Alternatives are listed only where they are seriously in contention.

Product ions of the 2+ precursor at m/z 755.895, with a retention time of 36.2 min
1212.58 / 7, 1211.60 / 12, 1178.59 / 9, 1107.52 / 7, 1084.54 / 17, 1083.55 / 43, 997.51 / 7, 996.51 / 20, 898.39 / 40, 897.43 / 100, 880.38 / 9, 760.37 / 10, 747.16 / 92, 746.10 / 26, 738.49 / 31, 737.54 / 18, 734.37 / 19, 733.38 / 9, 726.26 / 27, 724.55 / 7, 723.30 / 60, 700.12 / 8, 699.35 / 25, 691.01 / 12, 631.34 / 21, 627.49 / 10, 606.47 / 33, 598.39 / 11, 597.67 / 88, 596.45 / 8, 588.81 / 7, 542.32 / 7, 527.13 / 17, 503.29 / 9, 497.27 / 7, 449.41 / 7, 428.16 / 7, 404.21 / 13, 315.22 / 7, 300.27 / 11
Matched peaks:
m/z 300.27: b_2+
m/z 315.22: y_3-H2O+
m/z 404.21: y_4+
m/z 428.16: b_3+
m/z 449.41: y_8++
m/z 497.27: b_4-H2O+
m/z 503.29: y_5+
m/z 542.32: y_10++
m/z 596.45: b_5-H2O+
m/z 606.47: y_11++
m/z 631.34: y_6+
m/z 699.35: y_12++
m/z 733.38: b_6-H2O+
m/z 734.37: b_6-NH3+
m/z 747.16: precursor-H2O++
m/z 760.37: y_7+
m/z 880.38: b_7+
m/z 897.43: y_8+
m/z 898.39: y_8+ 13C
m/z 996.51: y_9+
m/z 997.51: y_9+ 13C
m/z 1083.55: y_10+
m/z 1084.54: y_10+ 13C
m/z 1107.52: b_9+
m/z 1178.59: b_10+
m/z 1211.60: y_11+
m/z 1212.58: y_11+ 13C
Top hit: LWQSVHEQVASAR, 99%
Elemental formula: C66H103N21O20
Calculated monoisotopic mass: 1509.7688 Da
Explained intensity: 63%
Cleavages seen: 10 of 12
Protein: Ribonuclease G (BAE27_07250, A0A1E7YS39)
Location: 199-211
Order not shown by the fragments: S11-R13

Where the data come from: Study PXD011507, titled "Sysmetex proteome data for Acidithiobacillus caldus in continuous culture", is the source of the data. The material is from Acidithiobacillus caldus. Conditions of this sample: strain: DSM 8584; genome: GCF_000175575.2; setting: axenic continuous culture, 38 °C; medium: Mackintosh basal salt medium with 5 mM potassium tetrathionate, pH 2.0. Digestion enzyme: trypsin. The mass spectrometer used was LTQ Orbitrap Elite, with CID as the fragmentation method. MS2 resolution: low (0.5 m/z tolerance).